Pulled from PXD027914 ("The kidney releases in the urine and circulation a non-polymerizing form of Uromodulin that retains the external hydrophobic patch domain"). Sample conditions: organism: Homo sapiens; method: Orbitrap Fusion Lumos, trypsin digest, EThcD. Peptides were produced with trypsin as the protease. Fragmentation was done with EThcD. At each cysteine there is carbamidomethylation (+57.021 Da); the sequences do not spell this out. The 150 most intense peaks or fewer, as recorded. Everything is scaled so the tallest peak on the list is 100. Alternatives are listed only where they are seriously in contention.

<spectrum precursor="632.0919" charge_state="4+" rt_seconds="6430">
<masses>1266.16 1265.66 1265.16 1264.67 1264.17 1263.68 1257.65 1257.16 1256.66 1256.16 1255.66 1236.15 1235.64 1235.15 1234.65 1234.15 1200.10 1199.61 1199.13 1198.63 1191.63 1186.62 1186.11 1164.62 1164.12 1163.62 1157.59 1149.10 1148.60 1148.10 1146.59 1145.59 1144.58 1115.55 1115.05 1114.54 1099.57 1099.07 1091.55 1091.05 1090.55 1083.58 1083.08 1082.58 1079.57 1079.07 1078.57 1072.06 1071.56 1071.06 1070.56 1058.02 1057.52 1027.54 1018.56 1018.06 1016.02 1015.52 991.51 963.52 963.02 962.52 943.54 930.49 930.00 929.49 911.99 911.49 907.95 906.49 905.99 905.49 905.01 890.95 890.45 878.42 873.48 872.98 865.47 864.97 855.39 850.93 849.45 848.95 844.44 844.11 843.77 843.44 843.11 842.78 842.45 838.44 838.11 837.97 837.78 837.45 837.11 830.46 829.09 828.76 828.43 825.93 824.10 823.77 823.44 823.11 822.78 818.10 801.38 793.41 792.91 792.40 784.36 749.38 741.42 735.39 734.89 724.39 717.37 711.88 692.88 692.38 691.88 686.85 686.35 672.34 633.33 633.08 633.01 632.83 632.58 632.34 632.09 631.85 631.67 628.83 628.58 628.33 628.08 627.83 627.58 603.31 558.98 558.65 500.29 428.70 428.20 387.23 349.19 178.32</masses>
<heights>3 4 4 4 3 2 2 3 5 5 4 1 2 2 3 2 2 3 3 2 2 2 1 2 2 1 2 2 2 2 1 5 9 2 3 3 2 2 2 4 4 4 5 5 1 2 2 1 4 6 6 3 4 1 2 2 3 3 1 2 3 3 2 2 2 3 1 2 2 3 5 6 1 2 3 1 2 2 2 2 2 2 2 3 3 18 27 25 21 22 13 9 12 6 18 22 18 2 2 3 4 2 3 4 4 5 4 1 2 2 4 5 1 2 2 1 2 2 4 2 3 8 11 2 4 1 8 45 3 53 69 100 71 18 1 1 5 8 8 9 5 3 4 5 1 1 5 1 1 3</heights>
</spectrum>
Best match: QAIGSEDVIDVRPADLLKPEMTK - 90%
Formula: C109H185N29O37S
Error: +7.0 ppm
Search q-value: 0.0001
Observed mass: 2524.338 Da
Labelled peaks:
mz,ion
632.34,parent^4 iso1
632.09,parent^4
632.58,parent^4 iso2
842.78,parent^3 iso1
843.11,parent^3 iso2
842.45,parent^3
691.88,z12^2
1144.58,c11
627.83,parent-NH3^4
628.08,parent-NH3^4 iso1
692.38,z12^2 iso1
628.33,parent-NH3^4 iso2
905.49,c17^2
1071.06,z19^2 iso1
1070.56,z19^2
905.99,c17^2 iso1
792.40,c15^2
627.58,parent-H2O^4
628.58,parent-NH3^4 iso3
1082.58,c20^2
1083.08,c20^2 iso1
1145.59,c11 iso1
717.37,z6
792.91,c15^2 iso1
1071.56,z19^2 iso2
1083.58,c20^2 iso2
603.31,c6
1199.13,c22^2 iso1
963.02,z17^2 iso1
962.52,z17^2
692.88,z12^2 iso2
906.49,c17^2 iso2
848.95,c16^2
1149.10,c21^2 iso2
943.54,z8
1148.10,c21^2
1148.60,c21^2 iso1
1018.06,c19^2
1198.63,c22^2
1164.12,y21^2 iso1
734.89,c14^2
1078.57,y19^2
1079.07,y19^2 iso1
1018.56,c19^2 iso1
849.45,c16^2 iso1
963.52,z17^2 iso2
1099.57,z20^2 iso1
741.42,z13^2
1164.62,y21^2 iso2
1099.07,z20^2
793.41,c15^2 iso2
905.01,z16^2
735.39,c14^2 iso1
1146.59,c11 iso2
1079.57,y19^2 iso2
387.23,c4
1163.62,y21^2
1072.06,z19^2 iso3